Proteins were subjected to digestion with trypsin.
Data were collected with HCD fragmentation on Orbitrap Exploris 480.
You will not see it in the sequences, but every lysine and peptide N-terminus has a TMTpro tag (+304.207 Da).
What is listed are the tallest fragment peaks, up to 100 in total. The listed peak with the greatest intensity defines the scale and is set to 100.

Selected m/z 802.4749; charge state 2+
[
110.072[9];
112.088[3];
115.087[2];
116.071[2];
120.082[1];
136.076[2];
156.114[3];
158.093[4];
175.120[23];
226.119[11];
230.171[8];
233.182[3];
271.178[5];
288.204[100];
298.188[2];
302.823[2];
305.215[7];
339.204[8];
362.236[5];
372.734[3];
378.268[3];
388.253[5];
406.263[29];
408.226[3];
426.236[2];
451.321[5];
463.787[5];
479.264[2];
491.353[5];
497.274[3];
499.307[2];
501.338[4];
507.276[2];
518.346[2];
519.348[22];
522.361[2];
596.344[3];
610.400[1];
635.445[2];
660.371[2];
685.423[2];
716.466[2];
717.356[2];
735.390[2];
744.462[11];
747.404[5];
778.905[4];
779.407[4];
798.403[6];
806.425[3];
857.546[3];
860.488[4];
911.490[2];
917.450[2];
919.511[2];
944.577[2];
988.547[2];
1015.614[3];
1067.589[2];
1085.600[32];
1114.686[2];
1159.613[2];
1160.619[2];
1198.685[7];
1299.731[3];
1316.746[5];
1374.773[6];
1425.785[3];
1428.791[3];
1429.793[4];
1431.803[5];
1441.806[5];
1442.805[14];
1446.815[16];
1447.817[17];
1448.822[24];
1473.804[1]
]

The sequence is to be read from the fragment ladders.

Taking the precursor at m/z 802.4749 with its charge of 2+, we get a neutral mass of 1602.935 Da.

Start at 19.018 (water plus a proton) and follow the y series from the C-terminus:
y1 175.120: +156.102 = R
y2 288.204: +113.084 = L/I
y ion 660.371: +372.167 = a mass that would fit W + W
y ion 747.404: +87.033 = S
y ion 860.488: +113.084 = L/I
y ion 988.547: +128.059 = Q
y ion 1085.600: +97.053 = P
y ion 1198.685: +113.085 = L/I
The whole peptide (MH+) lies 405.26 above the last y ion, matching T with the terminal +304.21

b series from the N-terminal end, starting value H+ (1.007):
b1 406.263: +405.256 = T with the terminal +304.21
b2 519.348: +113.085 = L/I
b4 744.462: +225.114 = a mass that would fit P + Q
b5 857.546: +113.084 = L/I
b6 944.577: +87.031 = S
b7 1015.614: +71.037 = A
b8 1114.686: +99.072 = V
b10 1316.746: +202.060 = a mass that would fit A + M, or C + V, or D + S
Spacing between the final b ion and MH+ minus water: 269.19 = a mass that would fit L/I + R

Sequence with mass gaps: TLPQLSAV<202.060>LR. L = Leu or Ile.

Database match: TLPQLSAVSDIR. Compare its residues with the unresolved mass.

202.060 Da is SD, whose residues add up to 202.059.
Total: 1602.927 Da calculated, 1602.935 Da from the precursor.

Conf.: 99%
Assigned peaks: y1 (175.120), y2 (288.204), y6 (660.371), y7 (747.404), y8 (860.488), y9 (988.547), y10 (1085.600), y11 (1198.685), b1 (406.263), b2 (519.348), b4 (744.462), b5 (857.546), b6 (944.577), b7 (1015.614), b8 (1114.686), b10 (1316.746), y1-NH3 (158.093), y2-NH3 (271.178), y10-H2O (1067.589), b2-H2O (501.338), a1 (378.268), a2 (491.353), a4 (716.466), int. PQ (226.119), int. LPQ (339.204), int. PQLS (426.236), int. PQLSA (497.274), int. PQLSAV (596.344), immonium R-NH3 (112.088), cleaved tag (305.215)